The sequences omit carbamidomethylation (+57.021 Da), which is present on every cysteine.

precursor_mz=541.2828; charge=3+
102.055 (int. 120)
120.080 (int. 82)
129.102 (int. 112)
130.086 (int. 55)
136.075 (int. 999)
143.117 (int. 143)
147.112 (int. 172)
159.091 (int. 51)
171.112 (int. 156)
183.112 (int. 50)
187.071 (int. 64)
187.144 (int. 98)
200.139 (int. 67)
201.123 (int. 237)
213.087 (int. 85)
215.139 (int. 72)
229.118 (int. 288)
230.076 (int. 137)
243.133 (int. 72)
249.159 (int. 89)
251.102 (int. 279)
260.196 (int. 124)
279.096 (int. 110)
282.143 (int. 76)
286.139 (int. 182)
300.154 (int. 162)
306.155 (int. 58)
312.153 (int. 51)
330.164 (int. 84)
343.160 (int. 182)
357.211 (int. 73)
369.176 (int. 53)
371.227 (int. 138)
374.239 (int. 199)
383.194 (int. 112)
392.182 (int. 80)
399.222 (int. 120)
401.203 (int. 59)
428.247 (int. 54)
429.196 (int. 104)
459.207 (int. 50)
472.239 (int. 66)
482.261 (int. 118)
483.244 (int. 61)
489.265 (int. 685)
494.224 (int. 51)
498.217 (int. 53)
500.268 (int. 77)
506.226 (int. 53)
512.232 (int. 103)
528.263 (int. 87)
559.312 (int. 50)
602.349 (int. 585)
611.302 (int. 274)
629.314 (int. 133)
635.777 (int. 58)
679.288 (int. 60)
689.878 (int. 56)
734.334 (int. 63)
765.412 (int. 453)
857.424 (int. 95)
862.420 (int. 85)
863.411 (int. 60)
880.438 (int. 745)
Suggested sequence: VEGLETLDYLDNLK, secure, 99%
Modifications: none
Elemental formula: C72H116N16O26
Precursor error: +1.2 ppm
Matched intensity: 86%
Bonds covered: 12 of 13
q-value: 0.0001
Stretches of unproven order: V1-E2
Peak annotations: 102.06 -> Imm-E; 129.10 -> y1-H2O; 130.09 -> y1-NH3; 136.08 -> Imm-Y; 143.12 -> GL-CO internal; 147.11 -> y1; 171.11 -> GL internal; 187.07 -> EG internal; 187.14 -> TL-CO internal; 201.12 -> a2; 215.14 -> TL internal; 229.12 -> b2; 230.08 -> DN internal; 243.13 -> LE internal; 251.10 -> DY-CO internal; 260.20 -> y2; 279.10 -> DY internal; 282.14 -> EGL-H2O internal; 286.14 -> b3; 300.15 -> EGL internal; 312.15 -> TLD-H2O internal; 330.16 -> TLD internal; 343.16 -> LDN internal; 357.21 -> y3-NH3; 371.23 -> a4; 374.24 -> y3; 392.18 -> LDY internal; 399.22 -> b4; 401.20 -> GLET internal; 429.20 -> EGLE internal; 459.21 -> ETLD internal; 472.24 -> y4-NH3; 489.27 -> y4; 500.27 -> a5; 506.23 -> YLDN internal; 528.26 -> b5; 602.35 -> y5; 611.30 -> b6-H2O; 629.31 -> b6; 765.41 -> y6; 857.42 -> b8; 862.42 -> y7-H2O; 863.41 -> y7-NH3; 880.44 -> y7

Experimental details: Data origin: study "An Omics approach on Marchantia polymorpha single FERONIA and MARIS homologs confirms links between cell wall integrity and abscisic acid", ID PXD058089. Source organism: Marchantia polymorpha. Thalli with rhizoids ground, urea/DTT extraction, chloroform-methanol precipitation, trypsin digest; pooled library SCX StageTip fractionation; EASY-nLC 1200 C18 nanoLC, Q Exactive Plus, data-dependent Top15 HCD. Recorded for this sample: run type: fraction series; material: thallus with rhizoids; pooled conditions: Tak-1, Tak-2, Mpfer-1, Mpmri-1; extract: strong cation exchange fractionation; fraction: SCX fraction 5. Protein cleavage by trypsin. The mass spectrometer used was Q Exactive Plus, with HCD as the fragmentation method.